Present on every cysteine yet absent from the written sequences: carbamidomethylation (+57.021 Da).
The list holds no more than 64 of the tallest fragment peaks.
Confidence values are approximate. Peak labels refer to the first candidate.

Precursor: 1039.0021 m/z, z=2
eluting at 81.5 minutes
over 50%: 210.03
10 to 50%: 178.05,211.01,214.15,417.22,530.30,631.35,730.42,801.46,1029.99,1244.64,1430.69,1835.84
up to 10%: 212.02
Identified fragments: y3 = 417.22, y4 = 530.30, y5 = 631.35, y6 = 730.42, y7 = 801.46, y11 = 1244.64, y13 = 1430.69, y16 = 1835.84, a2 = 214.15, prec-18(2+) = 1029.99
Call: QIFEEGENSNQAVTLNQR
Match confidence: 0.90
Mass error: +1.2 ppm
Bonds covered: 8 of 17
Observed mass: 2075.990 Da

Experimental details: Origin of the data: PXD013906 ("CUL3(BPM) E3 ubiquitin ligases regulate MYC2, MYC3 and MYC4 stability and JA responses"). Sample origin: Arabidopsis thaliana. The study asks which proteins associate with the BPM substrate adaptors of CUL3-based E3 ubiquitin ligases that regulate the jasmonate transcription factors MYC2, MYC3 and MYC4. GFP-BPM6 complexes were immunoprecipitated from transgenic Arabidopsis seedlings with anti-GFP beads, with anti-HA beads as negative controls, in biological duplicates each split into three affinity purification replicates. Cleaved with trypsin. The peptides were measured on Q Exactive.